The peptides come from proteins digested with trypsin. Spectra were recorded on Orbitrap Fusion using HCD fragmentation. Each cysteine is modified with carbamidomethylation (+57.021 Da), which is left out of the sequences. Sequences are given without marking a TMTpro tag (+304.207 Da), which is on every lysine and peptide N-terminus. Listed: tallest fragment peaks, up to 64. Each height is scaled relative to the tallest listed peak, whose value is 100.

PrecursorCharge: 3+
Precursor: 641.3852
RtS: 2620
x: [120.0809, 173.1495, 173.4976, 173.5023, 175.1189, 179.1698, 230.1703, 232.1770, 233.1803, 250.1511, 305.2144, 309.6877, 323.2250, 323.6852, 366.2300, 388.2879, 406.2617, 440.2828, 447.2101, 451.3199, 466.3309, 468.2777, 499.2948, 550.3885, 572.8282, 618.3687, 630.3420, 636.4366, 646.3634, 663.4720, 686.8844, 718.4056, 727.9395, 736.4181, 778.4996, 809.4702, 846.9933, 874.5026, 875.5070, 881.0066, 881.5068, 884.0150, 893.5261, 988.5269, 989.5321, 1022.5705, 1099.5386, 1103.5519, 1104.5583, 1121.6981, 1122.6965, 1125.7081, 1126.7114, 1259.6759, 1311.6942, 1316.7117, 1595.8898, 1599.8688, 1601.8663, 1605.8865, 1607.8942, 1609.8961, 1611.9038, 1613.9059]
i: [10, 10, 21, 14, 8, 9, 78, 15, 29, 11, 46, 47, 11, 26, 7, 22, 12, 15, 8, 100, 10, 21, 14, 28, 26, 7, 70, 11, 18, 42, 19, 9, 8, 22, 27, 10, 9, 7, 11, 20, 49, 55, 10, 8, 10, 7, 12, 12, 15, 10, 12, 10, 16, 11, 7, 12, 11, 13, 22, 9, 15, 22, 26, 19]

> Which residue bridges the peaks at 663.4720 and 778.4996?
The gap comes to 115.0276. The residue that fits is aspartate (D), residue mass 115.0269.

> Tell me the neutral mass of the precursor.
The calculation (m/z − 1.00728) × 3 returns 1921.134 Da.

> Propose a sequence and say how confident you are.
  YKEDDLVK, probability 99%

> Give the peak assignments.
451.3199 -> y1; 550.3885 -> y2; 663.4720 -> y3; 778.4996 -> y4; 893.5261 -> y5; 1022.5705 -> y6; 727.9395 -> y7 2+; 468.2777 -> b1; 572.8282 -> b4 2+; 1259.6759 -> b5; 630.3420 -> b5 2+; 686.8844 -> b6 2+; 736.4181 -> b7 2+; 440.2828 -> a1; 305.2144 -> intact tag